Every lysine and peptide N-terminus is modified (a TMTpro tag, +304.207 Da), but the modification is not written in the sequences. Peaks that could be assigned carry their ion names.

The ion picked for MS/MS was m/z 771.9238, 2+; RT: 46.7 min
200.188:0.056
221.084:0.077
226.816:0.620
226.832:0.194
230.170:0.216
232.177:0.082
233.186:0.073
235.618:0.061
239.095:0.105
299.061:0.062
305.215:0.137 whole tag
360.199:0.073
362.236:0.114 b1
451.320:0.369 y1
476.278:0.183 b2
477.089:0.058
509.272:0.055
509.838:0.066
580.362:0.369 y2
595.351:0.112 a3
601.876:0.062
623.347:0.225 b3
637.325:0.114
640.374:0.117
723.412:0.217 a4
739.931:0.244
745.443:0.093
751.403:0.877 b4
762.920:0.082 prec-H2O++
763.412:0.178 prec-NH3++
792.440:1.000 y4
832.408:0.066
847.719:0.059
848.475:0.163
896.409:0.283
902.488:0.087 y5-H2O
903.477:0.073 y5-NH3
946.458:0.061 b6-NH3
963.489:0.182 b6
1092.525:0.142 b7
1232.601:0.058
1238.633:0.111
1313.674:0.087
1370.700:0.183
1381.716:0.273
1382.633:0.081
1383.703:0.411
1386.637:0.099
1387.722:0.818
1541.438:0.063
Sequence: GNFQPDEK, probability 0.99
Chemical formula: C56[13C]14H109N13[15N]4O21; Monoisotopic mass: 1541.8335 Da; Error: -0.3 ppm; Matched intensity: 46%; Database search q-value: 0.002

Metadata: The proteins were cleaved with trypsin. Acquisition instrument: Orbitrap Fusion Lumos.